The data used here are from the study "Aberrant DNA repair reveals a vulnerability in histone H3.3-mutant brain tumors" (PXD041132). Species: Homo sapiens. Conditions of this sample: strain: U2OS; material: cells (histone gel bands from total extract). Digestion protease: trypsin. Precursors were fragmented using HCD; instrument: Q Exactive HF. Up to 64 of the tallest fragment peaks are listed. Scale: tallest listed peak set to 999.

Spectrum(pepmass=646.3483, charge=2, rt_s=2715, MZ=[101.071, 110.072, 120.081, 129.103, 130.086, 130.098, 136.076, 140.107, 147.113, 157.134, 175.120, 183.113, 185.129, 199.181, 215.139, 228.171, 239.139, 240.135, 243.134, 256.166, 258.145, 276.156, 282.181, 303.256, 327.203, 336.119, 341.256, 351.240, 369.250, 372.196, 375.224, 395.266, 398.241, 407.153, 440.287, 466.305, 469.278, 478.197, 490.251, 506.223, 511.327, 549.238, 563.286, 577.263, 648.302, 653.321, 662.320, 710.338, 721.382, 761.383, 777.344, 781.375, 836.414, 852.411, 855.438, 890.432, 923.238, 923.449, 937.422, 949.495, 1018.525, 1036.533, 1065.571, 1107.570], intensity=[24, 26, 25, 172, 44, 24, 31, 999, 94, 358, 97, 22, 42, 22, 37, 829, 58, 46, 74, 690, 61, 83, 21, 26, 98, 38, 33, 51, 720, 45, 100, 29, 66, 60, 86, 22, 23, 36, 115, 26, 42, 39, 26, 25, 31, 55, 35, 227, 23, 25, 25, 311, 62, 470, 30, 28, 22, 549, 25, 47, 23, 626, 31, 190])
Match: K[Propionyl]ALAAAGYDVEK
Match probability: 90%
Formula: C58H94N14O19
Calculated mass: 1290.6820 Da
Intensity explained: 74%
Precursor neutral mass: 1290.682 Da
Fragment matches: 129.103 -> y1-H2O | 130.086 -> y1-NH3 | 136.076 -> Y immonium | 147.113 -> y1 | 157.134 -> a1 | 185.129 -> internal AL | 228.171 -> a2 | 239.139 -> b2-NH3 | 256.166 -> b2 | 258.145 -> y2-H2O | 276.156 -> y2 | 327.203 -> internal ALAA | 336.119 -> internal GYD | 341.256 -> a3 | 351.240 -> b3-H2O | 369.250 -> b3 | 375.224 -> y3 | 440.287 -> b4 | 490.251 -> y4 | 511.327 -> b5 | 653.321 -> y5 | 710.338 -> y6 | 781.375 -> y7 | 852.411 -> y8 | 923.449 -> y9 | 1018.525 -> y10-H2O | 1036.533 -> y10 | 1107.570 -> y11